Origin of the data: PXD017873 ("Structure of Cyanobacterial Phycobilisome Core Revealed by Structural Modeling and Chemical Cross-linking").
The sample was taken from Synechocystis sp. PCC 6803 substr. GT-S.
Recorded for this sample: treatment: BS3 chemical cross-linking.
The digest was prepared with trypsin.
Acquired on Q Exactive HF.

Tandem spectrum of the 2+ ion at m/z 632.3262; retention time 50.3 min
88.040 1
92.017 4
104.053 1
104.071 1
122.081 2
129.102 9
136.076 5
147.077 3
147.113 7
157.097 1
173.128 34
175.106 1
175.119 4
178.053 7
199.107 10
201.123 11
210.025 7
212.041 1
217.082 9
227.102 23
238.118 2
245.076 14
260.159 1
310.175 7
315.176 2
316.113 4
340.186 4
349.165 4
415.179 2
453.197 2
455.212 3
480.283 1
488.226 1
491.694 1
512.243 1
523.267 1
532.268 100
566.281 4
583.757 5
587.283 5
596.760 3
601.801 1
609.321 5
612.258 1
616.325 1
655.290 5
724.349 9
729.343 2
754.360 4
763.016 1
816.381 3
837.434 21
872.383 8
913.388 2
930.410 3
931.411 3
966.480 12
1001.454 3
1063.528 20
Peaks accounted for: 147.113 y1 +K, 310.175 y2 +Y, 480.283 y4 +AV, 609.321 y5 +E, 724.349 y6 +D, 837.434 y7 +I, 966.480 y8 +E, 1063.528 y9 +P, 532.268 y9 2+, 201.123 b2 +SL, 129.102 y1-H2O, 523.267 y9-H2O 2+, 173.128 a2, 199.107 internal PE-CO, 217.082 internal DE-CO, 227.102 internal PE, 245.076 internal DE, 316.113 internal DEA, 340.186 internal LPE, 415.179 internal DEAV, 455.212 internal PEID, 655.290 internal PEIDEA, 88.040 Imm-D, 136.076 Imm-Y
Call: SLPEIDEAVYK
Assignment confidence: 0.99
Chemical formula: C57H90N12O20
Calculated monoisotopic mass: 1262.6394 Da
Precursor error: -1.3 ppm
Matched intensity: 77%
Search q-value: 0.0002
Protein match: Succinate dehydrogenase flavoprotein subunit (frdA, P73479)
Location: 417-427
Residues the ladder does not order: S1-L2, A8-V9